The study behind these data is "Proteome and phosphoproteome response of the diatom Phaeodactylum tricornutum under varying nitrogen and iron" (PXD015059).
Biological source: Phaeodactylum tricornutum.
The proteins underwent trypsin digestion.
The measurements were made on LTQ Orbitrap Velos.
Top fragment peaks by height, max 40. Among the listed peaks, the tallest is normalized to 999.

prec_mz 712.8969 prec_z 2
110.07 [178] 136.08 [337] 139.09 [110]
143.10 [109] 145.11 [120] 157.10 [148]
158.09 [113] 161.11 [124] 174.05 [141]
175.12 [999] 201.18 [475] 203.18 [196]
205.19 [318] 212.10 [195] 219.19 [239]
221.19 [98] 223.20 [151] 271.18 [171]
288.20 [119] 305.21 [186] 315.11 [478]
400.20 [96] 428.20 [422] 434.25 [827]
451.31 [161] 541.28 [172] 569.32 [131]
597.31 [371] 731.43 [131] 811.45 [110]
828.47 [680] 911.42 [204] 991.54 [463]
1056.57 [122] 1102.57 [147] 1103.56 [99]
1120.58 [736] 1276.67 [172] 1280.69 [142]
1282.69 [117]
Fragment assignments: [(175.12, "y1 +R"), (288.20, "y2 +L"), (731.43, "y6"), (828.47, "y7 +P"), (991.54, "y8 +Y"), (434.25, "b1 +(+304.21)-E"), (597.31, "b2 +Y"), (911.42, "b5 +PNC"), (158.09, "y1-NH3"), (271.18, "y2-NH3"), (811.45, "y7-NH3"), (1120.58, "b7-NH3"), (569.32, "a2"), (212.10, "int PN"), (315.11, "int PNC"), (428.20, "int PNCL"), (541.28, "int PNCLI"), (136.08, "immonium Y"), (305.21, "intact tag")]
Interpretation: (+304.21)-EYPNCLILR
Match probability: 0.99
Also possible: none in contention
Molecular formula: C57[13C]7H105N16[15N]O17S | Monoisotopic mass: 1423.7800 Da | Matched intensity: 66% | Bonds covered: 6 of 8 | Source protein: RmlD-like substrate binding domain-containing protein (PHATRDRAFT_23281, B7GAV2) | Location: 147-155 | Protein's organism: Phaeodactylum tricornutum | Measured neutral mass: 1423.779 Da